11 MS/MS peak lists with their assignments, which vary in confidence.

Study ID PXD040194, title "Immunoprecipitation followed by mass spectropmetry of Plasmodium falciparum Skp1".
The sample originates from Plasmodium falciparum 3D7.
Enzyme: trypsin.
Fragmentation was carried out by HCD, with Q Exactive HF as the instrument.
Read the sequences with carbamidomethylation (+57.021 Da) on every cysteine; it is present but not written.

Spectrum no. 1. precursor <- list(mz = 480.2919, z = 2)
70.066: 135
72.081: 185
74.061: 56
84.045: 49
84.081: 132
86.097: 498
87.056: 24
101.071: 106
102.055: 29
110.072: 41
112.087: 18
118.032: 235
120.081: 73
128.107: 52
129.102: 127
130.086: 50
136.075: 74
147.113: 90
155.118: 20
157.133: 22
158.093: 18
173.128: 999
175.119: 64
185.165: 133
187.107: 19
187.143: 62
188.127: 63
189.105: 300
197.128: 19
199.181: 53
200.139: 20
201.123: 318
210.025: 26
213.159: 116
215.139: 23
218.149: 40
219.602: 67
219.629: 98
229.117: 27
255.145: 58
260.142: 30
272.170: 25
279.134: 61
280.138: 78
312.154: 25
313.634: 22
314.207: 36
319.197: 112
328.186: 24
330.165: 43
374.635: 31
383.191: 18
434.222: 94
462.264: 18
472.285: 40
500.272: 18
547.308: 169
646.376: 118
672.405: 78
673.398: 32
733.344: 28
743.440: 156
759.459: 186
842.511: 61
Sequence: TVLVIDTAK
Probability correct: 99%
Alternatives: none found
Intensity explained: 60% | Observed mass: 958.569 Da
Peak identities:
173.128: a2
86.097: imm. L/I
201.123: b2
759.459: y7
72.081: imm. V
547.308: y5
185.165: int. VL-CO
84.081: imm. K-NH3
129.102: y1-H2O
646.376: y6
213.159: int. VL
319.197: y3
434.222: y4
147.113: y1
74.061: a1
130.086: y1-NH3
330.165: int. IDT
218.149: y2
314.207: b3
229.117: int. ID
312.154: int. IDT-H2O
328.186: int. VID
200.139: y2-H2O

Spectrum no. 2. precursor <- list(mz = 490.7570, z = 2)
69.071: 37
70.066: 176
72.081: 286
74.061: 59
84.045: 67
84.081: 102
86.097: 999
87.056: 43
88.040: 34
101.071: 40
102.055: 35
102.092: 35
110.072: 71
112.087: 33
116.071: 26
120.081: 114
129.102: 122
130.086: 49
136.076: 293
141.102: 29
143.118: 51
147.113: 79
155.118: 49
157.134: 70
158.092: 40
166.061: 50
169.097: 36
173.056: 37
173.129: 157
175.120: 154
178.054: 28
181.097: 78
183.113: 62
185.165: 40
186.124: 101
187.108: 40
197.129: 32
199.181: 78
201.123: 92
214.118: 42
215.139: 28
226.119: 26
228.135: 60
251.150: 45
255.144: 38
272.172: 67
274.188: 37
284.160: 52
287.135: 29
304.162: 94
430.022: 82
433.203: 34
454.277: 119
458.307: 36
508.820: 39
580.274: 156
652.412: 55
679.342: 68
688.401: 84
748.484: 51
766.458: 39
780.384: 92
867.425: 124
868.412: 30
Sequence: ISTVFEER
Probability correct: 99%
Alternatives: none found
Intensity explained: 50% | Observed mass: 979.499 Da
Peak identities:
86.097: imm. L/I
72.081: imm. V
173.129: a2
580.274: y4
175.120: y1
867.425: y7
120.081: imm. F
304.162: y2
201.123: b2
780.384: y6
679.342: y5
84.045: imm. E-H2O
183.113: b2-H2O
74.061: imm. T
284.160: b3-H2O
158.092: y1-NH3
102.055: imm. E
433.203: y3
112.087: imm. R-NH3
287.135: y2-NH3

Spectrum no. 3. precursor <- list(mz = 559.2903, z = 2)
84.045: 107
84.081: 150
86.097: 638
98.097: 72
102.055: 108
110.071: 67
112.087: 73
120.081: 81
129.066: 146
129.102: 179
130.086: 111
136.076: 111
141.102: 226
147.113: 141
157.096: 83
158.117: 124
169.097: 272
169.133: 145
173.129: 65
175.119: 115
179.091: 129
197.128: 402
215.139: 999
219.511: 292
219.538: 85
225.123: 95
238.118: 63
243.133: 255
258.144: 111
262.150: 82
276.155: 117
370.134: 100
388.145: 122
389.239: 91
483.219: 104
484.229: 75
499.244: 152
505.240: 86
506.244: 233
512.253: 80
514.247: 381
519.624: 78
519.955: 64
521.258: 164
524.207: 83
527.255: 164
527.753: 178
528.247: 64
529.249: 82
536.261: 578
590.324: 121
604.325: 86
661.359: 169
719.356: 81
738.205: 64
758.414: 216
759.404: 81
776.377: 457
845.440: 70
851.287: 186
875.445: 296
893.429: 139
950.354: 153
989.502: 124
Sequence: EIVGDNTIEK
Probability correct: 99%
Alternatives: none found
Intensity explained: 42% | Observed mass: 1116.566 Da
Peak identities:
215.139: a2
86.097: imm. L/I
776.377: y7
514.247: b5
875.445: y8
243.133: b2
129.102: y1-H2O
84.081: imm. K-NH3
147.113: y1
388.145: int. GDNT
276.155: y2
258.144: y2-H2O
130.086: y1-NH3
102.055: a1
84.045: imm. E-H2O
225.123: b2-H2O
389.239: y3
604.325: y5
719.356: y6

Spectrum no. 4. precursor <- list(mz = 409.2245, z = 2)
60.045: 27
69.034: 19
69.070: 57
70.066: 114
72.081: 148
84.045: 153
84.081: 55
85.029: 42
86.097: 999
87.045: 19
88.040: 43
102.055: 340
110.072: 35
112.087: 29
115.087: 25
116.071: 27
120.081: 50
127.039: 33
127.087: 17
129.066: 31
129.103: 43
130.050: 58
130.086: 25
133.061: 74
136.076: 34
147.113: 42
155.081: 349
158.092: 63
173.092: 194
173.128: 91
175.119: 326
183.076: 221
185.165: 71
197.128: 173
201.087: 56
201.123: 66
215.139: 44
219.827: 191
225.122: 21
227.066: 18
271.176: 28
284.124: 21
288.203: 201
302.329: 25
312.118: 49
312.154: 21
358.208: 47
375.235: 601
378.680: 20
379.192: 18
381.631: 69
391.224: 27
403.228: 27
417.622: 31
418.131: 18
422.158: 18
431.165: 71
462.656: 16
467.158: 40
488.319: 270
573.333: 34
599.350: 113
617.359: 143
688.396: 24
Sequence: EAEISLR
Probability correct: 99%
Alternatives: none found
Intensity explained: 64% | Observed mass: 816.434 Da
Peak identities:
86.097: imm. L/I
375.235: y3
102.055: a1
175.119: y1
488.319: y4
183.076: b2-H2O
288.203: y2
173.092: a2
84.045: imm. E-H2O
617.359: y5
599.350: y5-H2O
173.128: int. IS-CO
201.123: int. IS
158.092: y1-NH3
201.087: b2
312.118: b3-H2O
358.208: y3-NH3
112.087: imm. R-NH3
271.176: y2-NH3
60.045: imm. S
688.396: y6

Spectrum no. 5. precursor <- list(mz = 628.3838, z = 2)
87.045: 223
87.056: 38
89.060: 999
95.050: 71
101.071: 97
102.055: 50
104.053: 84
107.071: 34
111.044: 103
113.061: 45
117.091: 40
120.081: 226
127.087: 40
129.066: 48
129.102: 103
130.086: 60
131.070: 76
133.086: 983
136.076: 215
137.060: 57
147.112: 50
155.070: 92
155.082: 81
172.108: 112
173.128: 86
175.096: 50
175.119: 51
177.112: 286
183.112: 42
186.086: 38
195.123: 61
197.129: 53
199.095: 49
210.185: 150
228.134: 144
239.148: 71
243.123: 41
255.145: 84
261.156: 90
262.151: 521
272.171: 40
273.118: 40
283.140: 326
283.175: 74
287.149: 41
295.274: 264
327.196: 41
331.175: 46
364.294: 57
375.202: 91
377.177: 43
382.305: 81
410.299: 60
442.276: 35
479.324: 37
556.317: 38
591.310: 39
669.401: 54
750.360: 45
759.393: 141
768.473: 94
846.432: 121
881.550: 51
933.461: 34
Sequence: LNFLVLNGIPR
Probability correct: 90%
Alternatives: none found
Intensity explained: 12% | Observed mass: 1254.753 Da
Peak identities:
120.081: imm. F
228.134: b2
768.473: y7
375.202: b3
255.145: y2-NH3
669.401: y6
175.119: y1
881.550: y8
272.171: y2
556.317: y5
87.056: imm. N
442.276: y4

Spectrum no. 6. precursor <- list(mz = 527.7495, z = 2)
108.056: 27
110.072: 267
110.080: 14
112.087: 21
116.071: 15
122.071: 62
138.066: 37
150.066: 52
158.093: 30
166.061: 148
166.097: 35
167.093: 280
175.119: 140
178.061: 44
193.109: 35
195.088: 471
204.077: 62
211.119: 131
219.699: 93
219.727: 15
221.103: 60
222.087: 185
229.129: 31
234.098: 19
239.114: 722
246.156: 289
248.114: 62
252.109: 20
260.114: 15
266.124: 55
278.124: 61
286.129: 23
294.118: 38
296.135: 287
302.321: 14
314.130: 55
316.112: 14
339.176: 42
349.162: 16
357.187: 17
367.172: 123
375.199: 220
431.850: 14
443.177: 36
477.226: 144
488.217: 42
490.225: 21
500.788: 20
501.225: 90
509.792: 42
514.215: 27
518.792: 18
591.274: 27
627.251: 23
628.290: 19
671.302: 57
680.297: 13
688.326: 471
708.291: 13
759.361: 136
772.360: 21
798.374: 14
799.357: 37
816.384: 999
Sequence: unknown
Observed mass: 1053.484 Da

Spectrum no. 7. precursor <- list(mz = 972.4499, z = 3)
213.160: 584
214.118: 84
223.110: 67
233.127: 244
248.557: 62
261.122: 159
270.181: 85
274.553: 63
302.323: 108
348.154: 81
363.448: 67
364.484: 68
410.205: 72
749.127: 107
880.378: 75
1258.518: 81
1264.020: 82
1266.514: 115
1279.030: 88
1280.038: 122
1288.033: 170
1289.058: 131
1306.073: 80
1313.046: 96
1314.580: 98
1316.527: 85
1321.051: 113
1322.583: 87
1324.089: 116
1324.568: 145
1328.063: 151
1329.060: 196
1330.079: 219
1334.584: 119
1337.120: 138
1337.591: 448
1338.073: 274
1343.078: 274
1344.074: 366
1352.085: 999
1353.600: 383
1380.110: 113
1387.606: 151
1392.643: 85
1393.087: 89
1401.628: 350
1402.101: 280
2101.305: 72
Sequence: unassigned
Observed mass: 2914.328 Da

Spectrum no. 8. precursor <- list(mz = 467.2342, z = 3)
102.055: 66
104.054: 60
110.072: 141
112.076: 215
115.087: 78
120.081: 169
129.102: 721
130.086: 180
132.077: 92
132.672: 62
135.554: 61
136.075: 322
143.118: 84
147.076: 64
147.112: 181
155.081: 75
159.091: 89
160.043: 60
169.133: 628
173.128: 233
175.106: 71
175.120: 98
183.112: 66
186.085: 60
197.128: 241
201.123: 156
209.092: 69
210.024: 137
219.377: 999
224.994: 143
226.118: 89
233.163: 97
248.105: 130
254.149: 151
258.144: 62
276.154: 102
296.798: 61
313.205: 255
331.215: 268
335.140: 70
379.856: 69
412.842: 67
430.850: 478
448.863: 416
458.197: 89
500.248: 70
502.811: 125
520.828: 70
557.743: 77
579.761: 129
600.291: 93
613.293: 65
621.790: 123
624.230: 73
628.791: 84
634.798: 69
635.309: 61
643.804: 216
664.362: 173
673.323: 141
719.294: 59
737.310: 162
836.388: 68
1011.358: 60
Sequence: no reliable match
Observed mass: 1398.681 Da

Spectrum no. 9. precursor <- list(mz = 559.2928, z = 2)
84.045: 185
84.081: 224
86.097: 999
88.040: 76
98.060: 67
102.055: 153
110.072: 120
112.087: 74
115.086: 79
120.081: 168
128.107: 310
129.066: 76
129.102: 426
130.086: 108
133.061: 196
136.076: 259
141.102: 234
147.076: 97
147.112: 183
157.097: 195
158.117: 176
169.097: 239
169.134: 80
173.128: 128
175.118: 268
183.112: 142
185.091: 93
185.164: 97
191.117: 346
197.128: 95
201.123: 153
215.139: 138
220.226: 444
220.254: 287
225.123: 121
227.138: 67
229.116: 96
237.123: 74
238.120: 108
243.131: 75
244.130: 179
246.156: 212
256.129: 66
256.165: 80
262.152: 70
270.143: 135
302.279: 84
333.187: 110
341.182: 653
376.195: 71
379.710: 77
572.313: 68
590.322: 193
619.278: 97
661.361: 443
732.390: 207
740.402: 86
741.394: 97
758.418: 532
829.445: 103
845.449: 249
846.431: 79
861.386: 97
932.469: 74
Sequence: no peptide assigned
Observed mass: 1116.571 Da

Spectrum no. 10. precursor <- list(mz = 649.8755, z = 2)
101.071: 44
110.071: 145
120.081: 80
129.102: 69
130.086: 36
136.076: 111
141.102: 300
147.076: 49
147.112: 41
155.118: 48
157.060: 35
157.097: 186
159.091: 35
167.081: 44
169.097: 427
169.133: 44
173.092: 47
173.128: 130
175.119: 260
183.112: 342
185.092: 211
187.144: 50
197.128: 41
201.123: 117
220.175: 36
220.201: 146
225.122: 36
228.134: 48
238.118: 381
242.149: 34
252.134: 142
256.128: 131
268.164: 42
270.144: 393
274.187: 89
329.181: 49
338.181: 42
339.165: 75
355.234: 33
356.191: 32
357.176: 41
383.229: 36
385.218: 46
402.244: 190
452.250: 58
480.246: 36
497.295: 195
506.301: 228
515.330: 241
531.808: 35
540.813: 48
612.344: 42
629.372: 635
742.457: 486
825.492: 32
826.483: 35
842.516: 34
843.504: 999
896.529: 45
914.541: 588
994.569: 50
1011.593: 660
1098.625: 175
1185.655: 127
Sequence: no peptide assigned
Observed mass: 1297.736 Da

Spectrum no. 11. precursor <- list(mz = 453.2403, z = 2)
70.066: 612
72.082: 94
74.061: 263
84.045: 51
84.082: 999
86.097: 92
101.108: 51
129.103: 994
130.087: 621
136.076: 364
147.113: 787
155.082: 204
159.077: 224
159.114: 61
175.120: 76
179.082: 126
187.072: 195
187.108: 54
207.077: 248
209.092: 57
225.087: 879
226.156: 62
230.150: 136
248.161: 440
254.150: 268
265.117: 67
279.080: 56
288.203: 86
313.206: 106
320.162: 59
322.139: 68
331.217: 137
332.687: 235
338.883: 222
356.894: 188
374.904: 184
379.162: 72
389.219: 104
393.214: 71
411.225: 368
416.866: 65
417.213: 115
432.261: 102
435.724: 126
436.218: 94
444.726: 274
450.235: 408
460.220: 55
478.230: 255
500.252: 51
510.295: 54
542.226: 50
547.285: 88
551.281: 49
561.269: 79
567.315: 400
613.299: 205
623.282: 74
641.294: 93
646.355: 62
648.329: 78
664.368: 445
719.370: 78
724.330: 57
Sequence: no confident match
Observed mass: 904.466 Da